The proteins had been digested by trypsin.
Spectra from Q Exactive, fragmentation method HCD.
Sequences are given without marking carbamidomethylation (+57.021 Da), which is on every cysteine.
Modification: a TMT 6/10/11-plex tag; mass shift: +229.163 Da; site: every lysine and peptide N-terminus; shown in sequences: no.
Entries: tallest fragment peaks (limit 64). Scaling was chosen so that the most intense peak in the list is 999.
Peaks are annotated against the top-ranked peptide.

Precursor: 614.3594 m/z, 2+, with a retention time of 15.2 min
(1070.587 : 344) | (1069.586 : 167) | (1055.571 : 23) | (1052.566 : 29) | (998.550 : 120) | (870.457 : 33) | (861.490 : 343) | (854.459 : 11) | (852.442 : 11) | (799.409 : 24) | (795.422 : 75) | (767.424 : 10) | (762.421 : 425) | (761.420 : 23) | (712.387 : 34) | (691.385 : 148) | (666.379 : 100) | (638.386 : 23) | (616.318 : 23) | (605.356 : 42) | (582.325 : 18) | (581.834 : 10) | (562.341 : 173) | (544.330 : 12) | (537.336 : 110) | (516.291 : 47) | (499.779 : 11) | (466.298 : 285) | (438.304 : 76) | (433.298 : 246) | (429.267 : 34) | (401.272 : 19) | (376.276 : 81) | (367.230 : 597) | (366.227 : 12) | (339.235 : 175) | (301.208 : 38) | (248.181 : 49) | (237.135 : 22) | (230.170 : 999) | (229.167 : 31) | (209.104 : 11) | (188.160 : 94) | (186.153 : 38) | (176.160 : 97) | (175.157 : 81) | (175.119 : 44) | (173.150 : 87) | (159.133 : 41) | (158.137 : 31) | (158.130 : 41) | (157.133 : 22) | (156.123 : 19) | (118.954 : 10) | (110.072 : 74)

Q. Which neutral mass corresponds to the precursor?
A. 1226.704 Da, where the mass equals 2 times (m/z − 1.00728).

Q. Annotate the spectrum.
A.
- 376.276: y1
- 433.298: y2
- 562.341: y3
- 691.385: y4
- 762.421: y5
- 861.490: y6
- 367.230: b1
- 466.298: b2
- 537.336: b3
- 666.379: b4
- 795.422: b5
- 852.442: b6
- 544.330: y3-H2O
- 339.235: a1
- 438.304: a2
- 638.386: a4
- 767.424: a5
- 605.356: p-H2O++
- 110.072: immonium H
- 230.170: whole tag

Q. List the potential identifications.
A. HVAEEGK
Reliability: 99%

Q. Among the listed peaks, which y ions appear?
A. y1, y2, y3, y4, y5 and y6.